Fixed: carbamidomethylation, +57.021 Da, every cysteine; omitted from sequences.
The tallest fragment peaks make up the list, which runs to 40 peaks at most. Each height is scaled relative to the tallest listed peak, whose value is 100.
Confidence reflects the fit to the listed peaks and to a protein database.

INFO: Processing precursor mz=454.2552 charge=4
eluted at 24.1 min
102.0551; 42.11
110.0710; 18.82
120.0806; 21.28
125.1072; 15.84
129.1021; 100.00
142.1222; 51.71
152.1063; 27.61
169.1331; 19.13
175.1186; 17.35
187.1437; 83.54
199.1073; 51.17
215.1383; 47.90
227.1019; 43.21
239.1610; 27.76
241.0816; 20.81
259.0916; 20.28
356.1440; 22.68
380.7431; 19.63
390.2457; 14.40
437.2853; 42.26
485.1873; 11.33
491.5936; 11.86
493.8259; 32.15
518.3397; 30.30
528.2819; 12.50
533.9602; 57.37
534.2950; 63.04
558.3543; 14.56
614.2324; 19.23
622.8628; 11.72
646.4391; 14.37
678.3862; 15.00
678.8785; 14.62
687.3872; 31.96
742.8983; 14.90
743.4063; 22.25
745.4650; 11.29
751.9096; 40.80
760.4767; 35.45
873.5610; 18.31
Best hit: LTPEEEEILNKKRSK
Estimated confidence: near certain, 99%
Not ruled out: none
Formula: C78H136N22O27
Monoisotopic mass: 1812.9945 Da
Explained intensity: 79%
Backbone bonds with an ion: 10 of 14
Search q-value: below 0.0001
Neutral mass: 1812.992 Da
Order not shown by the fragments: L1-T2, R13-K15
Annotated peaks:
* 102.0551 = E immonium
* 129.1021 = y1-H2O
* 187.1437 = a2
* 199.1073 = TP internal
* 215.1383 = b2
* 227.1019 = PE internal
* 241.0816 = EE-H2O internal
* 259.0916 = EE internal
* 356.1440 = PEE internal
* 380.7431 = y6^2
* 390.2457 = y3
* 437.2853 = y7^2
* 485.1873 = PEEE internal
* 493.8259 = y8^2
* 518.3397 = y4
* 533.9602 = y13^3
* 534.2950 = y13^3 iso1
* 614.2324 = PEEEE internal
* 622.8628 = y10^2
* 646.4391 = y5
* 678.3862 = y11-H2O^2
* 678.8785 = y11-NH3^2
* 687.3872 = y11^2
* 742.8983 = y12-H2O^2
* 743.4063 = y12-H2O^2 iso1
* 751.9096 = y12^2
* 760.4767 = y6
* 873.5610 = y7

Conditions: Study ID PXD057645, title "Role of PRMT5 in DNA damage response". Biological source: Homo sapiens. The study examines PRMT5, a symmetric arginine dimethyltransferase, and its interacting nuclear and mitochondrial proteins in human cells, and evaluates arginine methylation of these partners. The digestion used trypsin. Note that the data were acquired on Orbitrap Exploris 240 with HCD fragmentation.